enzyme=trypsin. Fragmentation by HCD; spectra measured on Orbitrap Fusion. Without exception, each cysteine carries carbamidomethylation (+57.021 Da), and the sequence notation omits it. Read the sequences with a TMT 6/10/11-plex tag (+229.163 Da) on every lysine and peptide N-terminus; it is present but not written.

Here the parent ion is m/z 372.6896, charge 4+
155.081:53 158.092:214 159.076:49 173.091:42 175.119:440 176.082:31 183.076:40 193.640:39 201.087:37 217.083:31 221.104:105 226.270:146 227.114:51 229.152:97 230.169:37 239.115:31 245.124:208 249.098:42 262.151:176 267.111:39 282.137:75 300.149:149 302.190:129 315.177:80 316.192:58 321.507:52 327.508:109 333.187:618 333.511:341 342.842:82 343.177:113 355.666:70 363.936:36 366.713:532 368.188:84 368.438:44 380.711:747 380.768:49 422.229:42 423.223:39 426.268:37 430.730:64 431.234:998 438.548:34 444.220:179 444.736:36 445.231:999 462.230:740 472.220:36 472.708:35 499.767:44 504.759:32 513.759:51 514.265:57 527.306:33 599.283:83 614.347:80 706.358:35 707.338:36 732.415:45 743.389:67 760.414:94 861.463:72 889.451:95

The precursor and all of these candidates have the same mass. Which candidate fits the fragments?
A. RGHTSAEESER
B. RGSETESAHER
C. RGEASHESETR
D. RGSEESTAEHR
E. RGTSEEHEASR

E. Matched b and y ion counts: 3 for A, 9 for B, 3 for C, 3 for D and 16 for E.

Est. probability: 99%
Annotation: 175.119 [y1], 262.151 [y2], 333.187 [y3], 462.230 [y4], 599.283 [y5], 300.149 [y5^2+], 472.708 [y8^2+], 193.640 [b1^2+], 316.192 [b4^2+], 760.414 [b5], 380.711 [b5^2+], 889.451 [b6], 445.231 [b6^2+], 513.759 [b7^2+], 342.842 [b7^3+], 438.548 [b10^3+], 158.092 [y1-NH3], 245.124 [y2-NH3], 315.177 [y3-H2O], 444.220 [y4-H2O], 355.666 [y6-H2O^2+], 426.268 [b2-NH3], 527.306 [b3-NH3], 614.347 [b4-NH3], 743.389 [b5-NH3], 504.759 [b7-H2O^2+], 732.415 [a5], 861.463 [a6], 368.188 [prec-H2O^4+], 368.438 [prec-NH3^4+], 159.076 [int. GT], 173.091 [int. EA-CO], 183.076 [int. EA-H2O], 201.087 [int. EA], 217.083 [int. SE], 230.169 [intact tag], 514.265 [b7^2+ isotope]